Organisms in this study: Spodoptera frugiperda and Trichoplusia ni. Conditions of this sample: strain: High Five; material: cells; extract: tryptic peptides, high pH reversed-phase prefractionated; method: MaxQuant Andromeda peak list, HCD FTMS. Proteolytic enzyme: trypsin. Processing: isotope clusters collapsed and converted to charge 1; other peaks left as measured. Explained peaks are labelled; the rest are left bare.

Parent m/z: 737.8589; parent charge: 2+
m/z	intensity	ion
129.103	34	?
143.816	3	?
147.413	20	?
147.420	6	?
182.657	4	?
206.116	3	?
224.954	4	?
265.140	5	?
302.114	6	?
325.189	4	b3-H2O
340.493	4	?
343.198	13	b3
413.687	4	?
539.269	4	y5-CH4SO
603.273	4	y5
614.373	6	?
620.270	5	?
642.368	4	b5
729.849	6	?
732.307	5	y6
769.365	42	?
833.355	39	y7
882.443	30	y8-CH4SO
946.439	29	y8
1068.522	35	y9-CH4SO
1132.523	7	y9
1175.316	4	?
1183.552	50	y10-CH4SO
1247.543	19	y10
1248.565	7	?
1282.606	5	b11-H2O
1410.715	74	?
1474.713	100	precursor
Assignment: KVDWLTESM[+15.9949]HGR - 99%
Formula: C63H99N19O20S; Precursor error: -0.1 ppm; Bond coverage: 6 of 11; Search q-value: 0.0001; Order taken from the database: K1-V2, S8-R12